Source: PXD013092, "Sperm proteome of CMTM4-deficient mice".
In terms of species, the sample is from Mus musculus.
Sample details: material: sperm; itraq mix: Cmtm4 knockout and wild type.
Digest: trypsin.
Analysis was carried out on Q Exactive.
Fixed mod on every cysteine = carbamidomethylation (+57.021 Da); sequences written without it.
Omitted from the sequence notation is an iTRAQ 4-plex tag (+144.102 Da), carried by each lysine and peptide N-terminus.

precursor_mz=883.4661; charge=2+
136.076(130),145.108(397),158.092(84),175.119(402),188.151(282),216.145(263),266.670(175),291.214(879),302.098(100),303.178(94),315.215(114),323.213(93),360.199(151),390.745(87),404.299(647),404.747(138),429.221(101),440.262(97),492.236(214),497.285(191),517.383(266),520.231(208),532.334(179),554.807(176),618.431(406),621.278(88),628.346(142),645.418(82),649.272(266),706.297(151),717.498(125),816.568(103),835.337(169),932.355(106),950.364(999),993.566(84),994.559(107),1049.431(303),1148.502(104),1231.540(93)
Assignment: ASGCEGEDVVTLLK
Probability: 99%
Cleavages seen: 13 of 13; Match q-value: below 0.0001; Taxon: Mus musculus; Neutral mass: 1764.918 Da
Assignments:
136.076(130) "?",145.108(397) "intact tag",158.092(84) "?",175.119(402) "?",188.151(282) "a1",216.145(263) "b1",266.670(175) "?",291.214(879) "y1",302.098(100) "internal-GED",303.178(94) "b2",315.215(114) "?",323.213(93) "?",360.199(151) "b3",390.745(87) "?",404.299(647) "y2",404.747(138) "?",429.221(101) "?",440.262(97) "?",492.236(214) "a4",497.285(191) "?",517.383(266) "y3",520.231(208) "b4",532.334(179) "?",554.807(176) "?",618.431(406) "y4",621.278(88) "a5",628.346(142) "?",645.418(82) "?",649.272(266) "b5",706.297(151) "b6",717.498(125) "y5",816.568(103) "y6",835.337(169) "b7",932.355(106) "b8-H2O",950.364(999) "b8",993.566(84) "?",994.559(107) "?",1049.431(303) "b9",1148.502(104) "b10",1231.540(93) "b11-H2O"